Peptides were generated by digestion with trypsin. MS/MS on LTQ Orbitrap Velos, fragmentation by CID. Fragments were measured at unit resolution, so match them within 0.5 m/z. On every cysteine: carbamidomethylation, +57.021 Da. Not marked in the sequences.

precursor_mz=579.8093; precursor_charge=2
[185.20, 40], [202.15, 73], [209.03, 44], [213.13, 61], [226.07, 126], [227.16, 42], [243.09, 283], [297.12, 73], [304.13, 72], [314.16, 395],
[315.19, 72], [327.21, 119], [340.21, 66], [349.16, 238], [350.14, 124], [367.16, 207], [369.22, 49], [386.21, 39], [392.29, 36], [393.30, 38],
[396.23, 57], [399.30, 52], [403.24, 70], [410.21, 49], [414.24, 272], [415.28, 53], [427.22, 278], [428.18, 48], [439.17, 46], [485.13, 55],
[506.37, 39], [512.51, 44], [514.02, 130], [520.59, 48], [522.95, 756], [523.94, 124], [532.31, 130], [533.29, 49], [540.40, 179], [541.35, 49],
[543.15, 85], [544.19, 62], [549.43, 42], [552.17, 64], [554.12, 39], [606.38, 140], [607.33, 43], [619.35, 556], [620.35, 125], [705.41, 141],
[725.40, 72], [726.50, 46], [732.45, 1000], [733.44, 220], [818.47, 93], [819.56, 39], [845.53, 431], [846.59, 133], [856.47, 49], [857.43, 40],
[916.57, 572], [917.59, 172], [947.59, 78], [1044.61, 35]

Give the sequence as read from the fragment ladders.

Precursor at m/z 579.8093 and 2+, hence neutral mass 1157.604 Da.

For the y series, read from the C-terminus and start from water plus a proton (19.018):
y2 304.13: +285.11 = a gap, perhaps E + R, or V + W
y3 403.24: +99.11 = V
y4 532.31: +129.07 = E
y5 619.35: +87.04 = S
y6 732.45: +113.10 = L/I
y7 845.53: +113.08 = L/I
y8 916.57: +71.04 = A
y9 1044.61: +128.04 = K/Q
Last y -> MH+ (whole peptide): 114.00 = N

b ions read from the N-terminal end; the starting point is a proton (1.007):
b2 243.09: +242.08 = a gap, perhaps E + L/I, or K/Q + N
b3 314.16: +71.07 = A
b4 427.22: +113.06 = L/I
b5 540.40: +113.18 = L/I

Combined: N(K/Q)ALLSEV<gap 285.11>. These steps give only the mass of each gap. L is written for L/I.

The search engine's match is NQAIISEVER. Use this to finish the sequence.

Gap 285.11 -> ER (285.144)
Its calculated mass is 1157.604 Da, and the precursor gives 1157.604.

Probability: 99%
Assignments: 304.13 (y(2)), 403.24 (y(3)), 532.31 (y(4)), 619.35 (y(5)), 732.45 (y(6)), 845.53 (y(7)), 916.57 (y(8)), 1044.61 (y(9)), 522.95 (y(9)^2+), 243.09 (b(2)), 314.16 (b(3)), 427.22 (b(4)), 540.40 (b(5)), 386.21 (y(3)-NH3), 414.24 (y(7)-H2O^2+), 514.02 (y(9)-H2O^2+), 226.07 (b(2)-NH3), 297.12 (b(3)-NH3), 410.21 (b(4)-NH3), 399.30 (a(4)), 428.18 (b(4) 13C), 533.29 (y(4) 13C), 541.35 (b(5) 13C), 620.35 (y(5) 13C), 733.44 (y(6) 13C), 846.59 (y(7) 13C), 917.59 (y(8) 13C)